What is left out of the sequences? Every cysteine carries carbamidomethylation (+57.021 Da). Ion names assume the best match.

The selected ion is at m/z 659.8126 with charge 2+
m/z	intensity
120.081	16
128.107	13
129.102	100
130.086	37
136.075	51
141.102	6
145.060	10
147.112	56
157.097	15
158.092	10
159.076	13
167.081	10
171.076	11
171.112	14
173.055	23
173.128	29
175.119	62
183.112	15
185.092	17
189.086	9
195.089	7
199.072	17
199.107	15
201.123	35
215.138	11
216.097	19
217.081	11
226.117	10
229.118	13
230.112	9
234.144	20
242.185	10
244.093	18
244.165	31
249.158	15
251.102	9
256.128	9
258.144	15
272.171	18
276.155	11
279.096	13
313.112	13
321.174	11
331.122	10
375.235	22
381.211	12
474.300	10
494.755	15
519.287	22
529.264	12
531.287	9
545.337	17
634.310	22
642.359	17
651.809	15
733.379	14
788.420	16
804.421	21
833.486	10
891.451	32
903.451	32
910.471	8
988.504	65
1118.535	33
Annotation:
175.119  y1
519.287  y5
634.310  y6
733.379  y7
804.421  y8
891.451  y9
988.504  y10
494.755  y10²⁺
173.055  b2
244.093  b3
331.122  b4
158.092  y1-NH3
529.264  y11-H2O²⁺
313.112  b4-H2O
145.060  a2
216.097  a3
256.128  internal ASP
258.144  internal SAV
Candidate peptides: {"N(deam)GASPSAVDTSGVR": "98%"}
PTMs: deamidation on N1 | Chemical formula: C52H87N17O23 | Precursor mass error: -4.1 ppm | Intensity explained: 31% | Cleavages seen: 9 of 13 | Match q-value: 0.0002 | Neutral mass: 1317.611 Da

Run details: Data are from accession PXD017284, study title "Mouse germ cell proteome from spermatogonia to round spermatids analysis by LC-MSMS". Organism of origin: Mus musculus. Sample conditions: material: male germ cells; fraction: fraction 1. Peptides were produced with trypsin as the protease. Spectra were recorded on Q Exactive HF using HCD fragmentation.